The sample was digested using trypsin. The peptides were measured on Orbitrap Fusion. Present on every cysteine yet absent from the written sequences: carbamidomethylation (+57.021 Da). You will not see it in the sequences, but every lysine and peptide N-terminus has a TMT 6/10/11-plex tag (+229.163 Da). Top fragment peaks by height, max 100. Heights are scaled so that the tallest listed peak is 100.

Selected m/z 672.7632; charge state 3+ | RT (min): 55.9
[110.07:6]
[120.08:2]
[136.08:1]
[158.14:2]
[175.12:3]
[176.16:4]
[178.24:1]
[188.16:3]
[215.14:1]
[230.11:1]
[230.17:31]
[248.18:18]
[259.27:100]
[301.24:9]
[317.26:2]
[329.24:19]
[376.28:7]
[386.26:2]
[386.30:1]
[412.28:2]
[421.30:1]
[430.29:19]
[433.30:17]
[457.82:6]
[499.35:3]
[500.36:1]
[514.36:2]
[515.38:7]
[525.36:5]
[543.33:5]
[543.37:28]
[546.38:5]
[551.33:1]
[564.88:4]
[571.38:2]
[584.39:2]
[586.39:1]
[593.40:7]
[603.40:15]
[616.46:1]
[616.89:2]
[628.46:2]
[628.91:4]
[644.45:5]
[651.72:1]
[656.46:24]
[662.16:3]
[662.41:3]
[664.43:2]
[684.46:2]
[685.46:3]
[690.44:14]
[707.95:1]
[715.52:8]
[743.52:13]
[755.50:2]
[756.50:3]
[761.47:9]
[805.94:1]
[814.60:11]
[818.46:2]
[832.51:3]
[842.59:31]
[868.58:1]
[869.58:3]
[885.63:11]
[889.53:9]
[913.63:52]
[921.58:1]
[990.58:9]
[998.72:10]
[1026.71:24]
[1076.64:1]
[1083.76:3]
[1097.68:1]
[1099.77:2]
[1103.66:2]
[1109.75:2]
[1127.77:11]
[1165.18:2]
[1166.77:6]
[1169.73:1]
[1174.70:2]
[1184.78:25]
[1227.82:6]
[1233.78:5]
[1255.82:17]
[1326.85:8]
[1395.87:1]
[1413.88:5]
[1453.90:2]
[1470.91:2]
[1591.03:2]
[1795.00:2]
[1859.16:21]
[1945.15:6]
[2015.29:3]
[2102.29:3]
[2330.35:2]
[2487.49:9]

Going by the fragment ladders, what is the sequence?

The neutral mass is 2015.268 Da for the 3+ precursor at m/z 672.7632.

y ladder, starting at 19.018 for water plus a proton, read from the C-terminus:
y1 376.28: +357.26 = K(+229.16)
y2 433.30: +57.02 = G
y3 546.38: +113.08 = L/I
y4 603.40: +57.02 = G
y5 690.44: +87.04 = S
y6 761.47: +71.03 = A
y7 832.51: +71.04 = A
y8 889.53: +57.02 = G
y9 990.58: +101.05 = T
y10 1103.66: +113.08 = L/I
y11 1174.70: +71.04 = A
Going from the last y ion to the whole peptide (MH+): 841.58 = residues left unassigned

b series (read from the N-terminus; start 1.007, a proton):
b2 644.45: +643.44 = a gap, perhaps G + K(+229.16), after taking off the terminal +229.16
b3 743.52: +99.07 = V
b4 842.59: +99.07 = V
b5 913.63: +71.04 = A
b6 1026.71: +113.08 = L/I
b7 1127.77: +101.06 = T
b8 1184.78: +57.01 = G
b9 1255.82: +71.04 = A
b10 1326.85: +71.03 = A
b11 1413.88: +87.03 = S
b12 1470.91: +57.03 = G
Remainder from the last b ion to MH+ minus water: 527.35 = residues left unassigned

Result: [643.44 Da]VVALTGAASGLGK, incomplete where a mass is shown. Each L may be isoleucine.

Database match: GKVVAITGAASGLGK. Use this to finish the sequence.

The gap of 643.44 is (tmt)-GK(tmt), calculated 643.442.
Its calculated mass is 2015.271 Da, and the precursor gives 2015.268.

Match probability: 0.99
Fragment matches: 215.14 -> int(IT); 230.11 -> int(TGA); 230.17 -> tag ion; 376.28 -> y1; 433.30 -> y2; 543.33 -> y10-H2O++; 546.38 -> y3; 603.40 -> y4; 616.46 -> a2; 644.45 -> b2; 690.44 -> y5; 715.52 -> a3; 743.52 -> b3; 761.47 -> y6; 832.51 -> y7; 842.59 -> b4; 885.63 -> a5; 889.53 -> y8; 913.63 -> b5; 990.58 -> y9; 998.72 -> a6; 1026.71 -> b6; 1099.77 -> a7; 1103.66 -> y10; 1109.75 -> b7-H2O; 1127.77 -> b7; 1166.77 -> b8-H2O; 1174.70 -> y11; 1184.78 -> b8; 1227.82 -> a9; 1255.82 -> b9; 1326.85 -> b10; 1395.87 -> b11-H2O; 1413.88 -> b11; 1470.91 -> b12